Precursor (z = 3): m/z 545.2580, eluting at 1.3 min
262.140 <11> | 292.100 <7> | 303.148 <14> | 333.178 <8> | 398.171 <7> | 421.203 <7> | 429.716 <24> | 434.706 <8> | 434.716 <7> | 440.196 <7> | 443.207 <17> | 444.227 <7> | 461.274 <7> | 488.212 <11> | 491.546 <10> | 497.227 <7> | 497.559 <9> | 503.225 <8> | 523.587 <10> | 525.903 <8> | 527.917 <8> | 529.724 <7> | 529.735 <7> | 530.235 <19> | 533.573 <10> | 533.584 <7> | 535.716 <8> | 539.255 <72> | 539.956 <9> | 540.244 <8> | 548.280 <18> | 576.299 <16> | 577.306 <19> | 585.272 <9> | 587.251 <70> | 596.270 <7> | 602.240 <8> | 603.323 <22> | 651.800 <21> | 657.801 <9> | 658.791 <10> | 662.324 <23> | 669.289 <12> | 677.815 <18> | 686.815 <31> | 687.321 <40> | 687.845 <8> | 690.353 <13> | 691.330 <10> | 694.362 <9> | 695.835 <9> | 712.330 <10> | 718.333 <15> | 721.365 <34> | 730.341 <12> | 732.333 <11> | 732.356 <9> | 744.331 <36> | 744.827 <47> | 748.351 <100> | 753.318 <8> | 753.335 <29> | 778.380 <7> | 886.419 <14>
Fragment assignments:
262.140 → y2
333.178 → y3
461.274 → y4
576.299 → y5
691.330 → y6
748.351 → y7
443.207 → y8^2
657.801 → y12^2
548.280 → b4
662.324 → b5
886.419 → b7
529.735 → b9^2
587.251 → b10^2
686.815 → b12^2
744.331 → b13^2
730.341 → y7-H2O
303.148 → b2-NH3
732.333 → b6-NH3
434.706 → b7-H2O^2
677.815 → b12-H2O^2
539.255 → prec-H2O^3
687.321 → b12^2 M+1
744.827 → b13^2 M+1
Top candidate: YRVENSHGDDKADK (99%)
Modifications: none | Elemental formula: C67H104N22O26 | Mass error: +1.8 ppm | Intensity explained: 56% | Observed mass: 1632.752 Da

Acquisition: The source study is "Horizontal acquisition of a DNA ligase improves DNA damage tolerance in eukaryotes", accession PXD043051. Sampled organism(s): Adineta vaga. The digestion used trypsin. Acquisition instrument: timsTOF Pro.